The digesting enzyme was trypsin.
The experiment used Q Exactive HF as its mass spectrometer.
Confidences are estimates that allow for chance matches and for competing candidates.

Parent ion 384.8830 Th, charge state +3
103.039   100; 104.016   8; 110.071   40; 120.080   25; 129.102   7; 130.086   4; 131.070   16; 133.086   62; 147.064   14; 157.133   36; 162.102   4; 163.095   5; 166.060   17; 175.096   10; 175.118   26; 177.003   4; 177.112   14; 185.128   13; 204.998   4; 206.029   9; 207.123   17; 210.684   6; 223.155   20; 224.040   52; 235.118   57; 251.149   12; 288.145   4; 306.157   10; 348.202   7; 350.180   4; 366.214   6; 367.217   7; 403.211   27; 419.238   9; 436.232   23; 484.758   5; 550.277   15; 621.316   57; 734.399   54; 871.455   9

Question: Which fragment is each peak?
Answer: {"y1 +R": 175.118, "y2 +M": 306.157, "y3 +P": 403.211, "y4 +F": 550.277, "y5 +A": 621.316, "y6 +I": 734.399, "y7 +H": 871.455, "y7++": 436.232, "y8++ +P": 484.758, "b2 +LA": 185.128, "b4 +PH": 419.238, "y2-H2O": 288.145, "a2": 157.133, "int PH-CO": 207.123, "int HI-CO": 223.155, "int PH": 235.118, "int HI": 251.149, "int PHI": 348.202, "imm H": 110.071, "imm F": 120.080}

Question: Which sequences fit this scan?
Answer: {"LAPHIAFPMR": 0.99}

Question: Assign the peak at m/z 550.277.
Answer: The ion y4 gives the peak at m/z 550.277; it corresponds to the last 4 residues (FPMR), charge 1+.